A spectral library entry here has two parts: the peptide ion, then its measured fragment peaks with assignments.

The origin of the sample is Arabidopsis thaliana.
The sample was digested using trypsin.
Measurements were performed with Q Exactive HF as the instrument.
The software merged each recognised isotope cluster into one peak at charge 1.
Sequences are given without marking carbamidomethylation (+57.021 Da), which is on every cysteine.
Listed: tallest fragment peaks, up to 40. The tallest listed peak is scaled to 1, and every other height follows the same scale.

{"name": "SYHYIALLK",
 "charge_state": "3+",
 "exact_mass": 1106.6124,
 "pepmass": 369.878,
 "mz_array": [84.0813, 86.0970, 91.0581, 110.0716, 120.0809, 129.1023, 130.0864, 136.0757, 147.1127, 157.1336, 175.1192, 185.1285, 199.1799, 223.1082, 230.1138, 242.1858, 260.1967, 273.1339, 285.0094, 301.1294, 303.0198, 314.1935, 343.2090, 355.0699, 373.0800, 373.2805, 388.1613, 444.3174, 464.1927, 468.2190, 549.2835, 551.2242, 625.4120, 626.3980, 636.3134, 664.3095, 707.3491, 720.4653, 857.5254, 1020.5877],
 "intensity_array": [0.18, 1.00, 0.08, 0.21, 0.24, 0.26, 0.21, 0.28, 0.44, 0.09, 0.08, 0.14, 0.08, 0.15, 0.09, 0.05, 0.39, 0.08, 0.12, 0.25, 0.07, 0.11, 0.08, 0.29, 0.06, 0.18, 0.37, 0.31, 0.08, 0.10, 0.05, 0.19, 0.28, 0.09, 0.74, 0.06, 0.05, 0.10, 0.21, 0.10],
 "ion": ["imm. K-NH3", "imm. L/I", "", "imm. H", "", "y1-H2O", "y1-NH3", "imm. Y", "y1", "int(IA-CO)", "", "int(IA)", "", "a2", "", "y2-H2O", "y2", "int(YH-CO)", "", "int(YH)", "", "", "", "", "", "y3", "b3", "y4", "int(YHY)", "", "", "b4", "", "", "a5", "b5", "", "y6", "y7", "y8"]}
P(correct): 99%

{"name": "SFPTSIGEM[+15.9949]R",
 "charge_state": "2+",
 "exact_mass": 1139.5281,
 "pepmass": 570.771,
 "mz_array": [86.0970, 110.0715, 120.0809, 129.1024, 136.0757, 147.1125, 171.1127, 173.1278, 175.1195, 185.1655, 187.1447, 199.1076, 207.1129, 213.1591, 223.1551, 235.1079, 251.1499, 268.1279, 279.1342, 298.1378, 322.1873, 444.2226, 444.7131, 508.2177, 521.8026, 621.3054, 644.3353, 674.3654, 708.3359, 727.3792, 745.3850, 750.3959, 809.3844, 819.3504, 842.4362, 906.4355, 925.4415, 1076.5057, 1139.4952, 1370.7330],
 "intensity_array": [0.27, 0.05, 0.10, 0.07, 0.05, 0.04, 0.12, 0.04, 0.05, 0.12, 0.06, 0.13, 0.43, 0.04, 0.04, 0.08, 0.07, 0.05, 0.09, 0.05, 0.04, 0.04, 0.04, 0.11, 0.05, 0.05, 0.06, 0.04, 0.21, 0.05, 0.07, 0.11, 0.17, 0.04, 0.29, 1.00, 0.05, 0.07, 0.10, 0.05],
 "ion": ["imm. L/I", "", "imm. F", "", "", "", "int(IG)", "", "y1", "", "", "int(PT)", "a2", "", "", "b2", "", "", "", "", "", "y4-CH4SO", "y8-H2O++", "y4", "", "y5", "y6-CH4SO", "", "y6", "", "y7-CH4SO", "", "y7", "", "y8-CH4SO", "y8", "", "", "", ""]}
P(correct): 99%

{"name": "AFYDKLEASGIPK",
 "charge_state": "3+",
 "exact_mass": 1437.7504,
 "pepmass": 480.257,
 "mz_array": [120.0810, 129.1024, 130.0867, 136.0757, 147.1126, 157.1335, 175.1191, 185.1285, 185.1644, 187.1436, 191.1178, 199.1802, 219.1130, 226.1192, 226.1546, 244.1307, 244.1655, 256.1653, 283.1440, 458.2209, 501.3026, 520.2788, 572.3433, 591.2971, 650.3307, 684.3664, 699.4008, 701.3841, 704.3745, 746.3795, 775.4130, 814.4611, 898.3622, 940.3901, 942.5620, 958.4005, 977.4932, 1057.5875, 1220.6530, 1440.6649],
 "intensity_array": [0.78, 0.34, 0.05, 0.23, 0.11, 0.15, 0.09, 0.09, 0.05, 0.05, 0.64, 0.05, 0.14, 0.06, 0.09, 0.05, 0.62, 0.04, 0.04, 0.04, 0.04, 0.07, 0.08, 0.06, 0.05, 0.07, 0.05, 0.15, 0.04, 0.05, 0.18, 0.15, 0.17, 0.21, 0.21, 1.00, 0.07, 0.15, 0.39, 0.05],
 "ion": ["imm. F", "y1-H2O", "y1-NH3", "imm. Y", "y1", "", "", "", "", "", "a2", "", "b2", "", "y2-H2O", "int(DK)", "y2", "", "", "", "y5", "int(YDKL)", "y6", "", "", "y12++", "", "y7", "", "", "", "y8", "", "", "y9", "", "", "y10", "y11", ""]}
P(correct): 99%

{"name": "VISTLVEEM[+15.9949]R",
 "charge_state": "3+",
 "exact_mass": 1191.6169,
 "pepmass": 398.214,
 "mz_array": [84.0450, 84.0814, 86.0970, 102.0552, 120.0810, 129.1027, 136.0755, 159.1128, 171.0760, 175.1190, 185.1649, 213.1599, 249.6198, 258.1560, 284.1604, 302.1711, 322.1516, 322.1879, 339.1649, 383.2297, 387.2003, 389.7059, 401.2378, 409.2200, 410.2219, 451.1963, 486.3275, 496.3135, 498.2307, 509.2932, 516.2402, 562.2288, 580.2389, 615.3047, 679.3086, 729.4296, 733.3431, 751.3565, 773.4149, 795.3965],
 "intensity_array": [0.13, 0.12, 0.87, 0.18, 0.26, 0.15, 0.18, 0.26, 0.12, 0.42, 0.39, 0.39, 0.21, 0.19, 0.25, 0.12, 0.20, 0.21, 0.17, 0.48, 0.20, 0.10, 0.22, 0.76, 1.00, 0.29, 0.11, 0.10, 0.22, 0.17, 0.70, 0.19, 0.80, 0.14, 0.13, 0.27, 0.12, 0.24, 0.30, 0.99],
 "ion": ["imm. E-H2O", "", "imm. L/I", "imm. E", "", "", "", "", "", "y1", "a2", "b2", "", "y2-CH4SO", "int(IST-H2O)", "int(IST)", "y2", "", "", "b4-H2O", "y3-CH4SO", "", "b4", "", "", "y3", "", "b5-H2O", "", "", "y4-CH4SO", "y4-H2O", "y4", "y5-CH4SO", "y5", "", "", "", "", ""]}
P(correct): 99%

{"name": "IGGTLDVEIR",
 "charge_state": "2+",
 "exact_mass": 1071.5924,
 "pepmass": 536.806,
 "mz_array": [84.0812, 86.0969, 120.0809, 129.1022, 133.0607, 136.0758, 143.1182, 147.1124, 165.1022, 167.0556, 171.1129, 175.1190, 185.1649, 187.1442, 199.1809, 201.1238, 215.1388, 229.1184, 259.1079, 276.1329, 288.2028, 299.0614, 311.1705, 415.0359, 423.2028, 471.2589, 516.3146, 584.3467, 616.3660, 631.3395, 648.3461, 731.4188, 732.4213, 744.4277, 795.4111, 796.4191, 844.4895, 845.4680, 902.4916, 959.5150],
 "intensity_array": [0.07, 1.00, 0.61, 0.15, 0.08, 0.10, 0.08, 0.07, 0.28, 0.10, 0.13, 0.12, 0.07, 0.12, 0.10, 0.11, 0.08, 0.07, 0.11, 0.36, 0.06, 0.53, 0.06, 0.17, 0.06, 0.09, 0.09, 0.10, 0.09, 0.19, 0.09, 0.11, 0.23, 0.11, 0.06, 0.38, 0.07, 0.07, 0.11, 0.38],
 "ion": ["", "imm. L/I", "", "", "", "", "a2", "", "", "", "b2", "y1", "", "", "", "", "", "", "", "", "y2", "", "b4-H2O", "", "", "y9-H2O++", "y4", "", "", "y5", "", "", "", "y6", "", "", "", "y7", "y8", "y9"]}
P(correct): 99%